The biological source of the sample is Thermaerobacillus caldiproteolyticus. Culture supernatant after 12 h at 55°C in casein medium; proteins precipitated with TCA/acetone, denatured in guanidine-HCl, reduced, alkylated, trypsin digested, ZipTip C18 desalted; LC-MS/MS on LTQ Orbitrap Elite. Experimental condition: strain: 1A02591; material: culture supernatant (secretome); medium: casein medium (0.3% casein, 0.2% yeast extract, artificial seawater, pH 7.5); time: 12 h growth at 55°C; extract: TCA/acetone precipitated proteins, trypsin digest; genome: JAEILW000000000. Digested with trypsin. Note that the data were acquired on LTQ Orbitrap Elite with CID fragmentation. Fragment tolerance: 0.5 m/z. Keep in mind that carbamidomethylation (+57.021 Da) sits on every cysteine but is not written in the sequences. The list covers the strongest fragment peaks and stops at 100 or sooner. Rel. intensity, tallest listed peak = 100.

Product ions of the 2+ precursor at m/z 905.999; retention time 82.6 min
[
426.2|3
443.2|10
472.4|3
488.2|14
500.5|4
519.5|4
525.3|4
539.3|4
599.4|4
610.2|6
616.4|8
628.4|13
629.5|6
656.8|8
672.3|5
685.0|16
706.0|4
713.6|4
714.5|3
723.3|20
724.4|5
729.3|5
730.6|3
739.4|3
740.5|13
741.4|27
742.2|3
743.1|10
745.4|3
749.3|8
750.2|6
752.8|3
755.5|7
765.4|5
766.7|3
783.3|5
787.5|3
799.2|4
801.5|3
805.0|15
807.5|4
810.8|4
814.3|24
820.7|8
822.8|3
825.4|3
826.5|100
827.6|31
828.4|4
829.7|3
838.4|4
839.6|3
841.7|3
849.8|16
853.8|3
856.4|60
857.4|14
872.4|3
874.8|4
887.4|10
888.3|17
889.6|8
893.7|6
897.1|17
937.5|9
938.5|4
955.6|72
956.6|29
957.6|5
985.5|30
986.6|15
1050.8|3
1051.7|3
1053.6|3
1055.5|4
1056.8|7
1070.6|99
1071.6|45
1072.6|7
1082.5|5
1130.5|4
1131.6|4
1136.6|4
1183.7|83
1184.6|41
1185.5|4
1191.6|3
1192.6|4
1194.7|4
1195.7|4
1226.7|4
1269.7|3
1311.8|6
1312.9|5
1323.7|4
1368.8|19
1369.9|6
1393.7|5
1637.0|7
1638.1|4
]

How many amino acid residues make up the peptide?
16 residues in total.

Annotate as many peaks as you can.
488.2 y4 | 616.4 y5 +Q | 826.5 y7 +PL | 955.6 y8 +E | 1070.6 y9 +D | 1183.7 y10 +L | 1311.8 y11 +K | 656.8 y11 2+ | 1368.8 y12 +G | 685.0 y12 2+ | 814.3 y14 2+ +EE | 849.8 y15 2+ +A | 443.2 b4 | 628.4 b6 +GK | 741.4 b7 +L | 856.4 b8 +D | 985.5 b9 +E | 1082.5 b10 +P | 1195.7 b11 +L | 1323.7 b12 +Q | 1637.0 b15 +SII | 599.4 y5-NH3 | 937.5 y8-H2O | 1053.6 y9-NH3 | 740.5 y13-H2O 2+ | 805.0 y14-H2O 2+ | 723.3 b7-H2O | 838.4 b8-H2O | 1393.7 b13-NH3 | 897.1 prec-H2O 2+ | 629.5 b6 isotope | 742.2 b7 isotope | 827.6 y7 isotope | 857.4 b8 isotope | 956.6 y8 isotope | 986.6 b9 isotope | 1071.6 y9 isotope | 1184.6 y10 isotope | 1312.9 y11 isotope | 1369.9 y12 isotope | 1638.1 b15 isotope

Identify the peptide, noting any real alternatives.
LAEEGKLDEPLQSIIR
Confidence: 99%
Other candidates: none